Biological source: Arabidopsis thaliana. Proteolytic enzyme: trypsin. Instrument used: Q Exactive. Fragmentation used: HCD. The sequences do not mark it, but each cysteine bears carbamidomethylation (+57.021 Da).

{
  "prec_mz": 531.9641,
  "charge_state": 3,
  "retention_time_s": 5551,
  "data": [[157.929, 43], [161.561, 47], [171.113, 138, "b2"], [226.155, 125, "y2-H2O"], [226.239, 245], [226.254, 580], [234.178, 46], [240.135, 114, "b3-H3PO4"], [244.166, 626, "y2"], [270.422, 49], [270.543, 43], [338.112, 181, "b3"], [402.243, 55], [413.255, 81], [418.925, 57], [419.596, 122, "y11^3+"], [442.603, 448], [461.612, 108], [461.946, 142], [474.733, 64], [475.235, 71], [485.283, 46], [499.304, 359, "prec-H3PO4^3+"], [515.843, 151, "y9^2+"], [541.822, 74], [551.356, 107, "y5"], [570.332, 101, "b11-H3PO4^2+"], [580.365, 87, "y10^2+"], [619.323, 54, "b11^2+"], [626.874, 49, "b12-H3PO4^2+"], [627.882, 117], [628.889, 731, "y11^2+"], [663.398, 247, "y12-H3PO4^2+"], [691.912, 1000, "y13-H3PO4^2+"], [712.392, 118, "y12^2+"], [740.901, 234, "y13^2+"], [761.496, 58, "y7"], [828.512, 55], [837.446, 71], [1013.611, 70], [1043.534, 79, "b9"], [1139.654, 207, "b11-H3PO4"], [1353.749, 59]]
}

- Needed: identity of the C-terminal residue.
  Residue: lysine (K).

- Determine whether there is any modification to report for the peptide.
  Yes, the peptide has phosphorylation on S3.

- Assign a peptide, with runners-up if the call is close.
  LGS(+79.97)PELRPLPPLPK (0.99)